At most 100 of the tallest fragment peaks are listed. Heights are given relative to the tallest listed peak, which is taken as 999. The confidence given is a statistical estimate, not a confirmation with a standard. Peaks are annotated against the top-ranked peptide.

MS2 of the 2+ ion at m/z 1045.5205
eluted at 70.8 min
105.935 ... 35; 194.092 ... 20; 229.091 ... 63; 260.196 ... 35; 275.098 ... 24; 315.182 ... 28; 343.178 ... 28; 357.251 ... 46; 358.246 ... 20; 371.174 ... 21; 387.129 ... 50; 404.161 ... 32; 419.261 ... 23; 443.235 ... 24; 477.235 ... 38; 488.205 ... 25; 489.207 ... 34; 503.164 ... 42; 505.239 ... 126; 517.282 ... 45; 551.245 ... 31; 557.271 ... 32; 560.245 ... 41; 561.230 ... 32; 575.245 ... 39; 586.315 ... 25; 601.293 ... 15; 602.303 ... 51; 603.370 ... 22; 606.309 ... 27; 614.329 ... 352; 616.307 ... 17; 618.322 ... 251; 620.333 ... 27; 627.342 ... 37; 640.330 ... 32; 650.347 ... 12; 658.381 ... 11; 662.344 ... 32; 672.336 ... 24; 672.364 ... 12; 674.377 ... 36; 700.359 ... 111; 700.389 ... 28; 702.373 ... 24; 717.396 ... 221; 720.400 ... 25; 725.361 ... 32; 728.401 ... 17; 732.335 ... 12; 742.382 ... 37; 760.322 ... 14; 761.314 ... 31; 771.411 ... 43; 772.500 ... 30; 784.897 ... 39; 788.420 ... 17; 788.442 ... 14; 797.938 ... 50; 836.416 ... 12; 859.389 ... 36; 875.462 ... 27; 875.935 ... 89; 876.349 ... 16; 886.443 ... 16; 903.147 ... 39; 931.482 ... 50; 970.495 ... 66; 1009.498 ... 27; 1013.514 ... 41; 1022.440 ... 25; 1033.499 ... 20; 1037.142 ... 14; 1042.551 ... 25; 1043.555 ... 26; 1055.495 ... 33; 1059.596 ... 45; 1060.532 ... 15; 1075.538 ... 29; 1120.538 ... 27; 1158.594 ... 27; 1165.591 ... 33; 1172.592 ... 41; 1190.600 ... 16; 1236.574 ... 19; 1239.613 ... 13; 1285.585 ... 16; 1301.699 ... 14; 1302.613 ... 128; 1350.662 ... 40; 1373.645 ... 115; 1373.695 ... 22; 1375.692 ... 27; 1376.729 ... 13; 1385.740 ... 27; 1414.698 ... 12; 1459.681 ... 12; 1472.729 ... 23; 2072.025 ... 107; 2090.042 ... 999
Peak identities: b2 229.091 | y2 260.196 | y3 357.251 | int C[Carbamidomethyl]PL 371.174 | int ANM[Oxidation]A 404.161 | b4-NH3 488.205 | b4 505.239 | y4 517.282 | b5-NH3 601.293 | y5 614.329 | b5 618.322 | b6-NH3 700.359 | b6 717.396 | y6-NH3 725.361 | y6 742.382 | b7-NH3 771.411 | y14-NH3^2+ 784.897 | b7 788.420 | y16^2+ 931.482 | y8 970.495 | precursor-CH4SO^2+ 1013.514 | b10 1120.538 | y11-NH3 1285.585 | y11 1302.613 | y12 1373.645 | b13-NH3 1459.681 | y13 1472.729 | precursor 2090.042
Peptide: NNLYLVANM[Oxidation]ADLQPC[Carbamidomethyl]PLK
Match confidence: almost certain
Modified residues: oxidation on M9 and carbamidomethylation on C15
Intensity explained: 59%
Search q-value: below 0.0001
Measured neutral mass: 2089.026 Da
Stretches of unproven order: L3-Y4, N8-A10, D11-L12, L17-K18

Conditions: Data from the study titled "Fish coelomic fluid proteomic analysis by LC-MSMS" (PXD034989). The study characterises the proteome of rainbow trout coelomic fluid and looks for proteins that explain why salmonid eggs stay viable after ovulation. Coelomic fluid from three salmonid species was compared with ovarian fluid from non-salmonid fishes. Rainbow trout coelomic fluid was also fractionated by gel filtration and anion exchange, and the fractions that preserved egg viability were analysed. enzyme=trypsin. Instrument of acquisition: timsTOF Pro.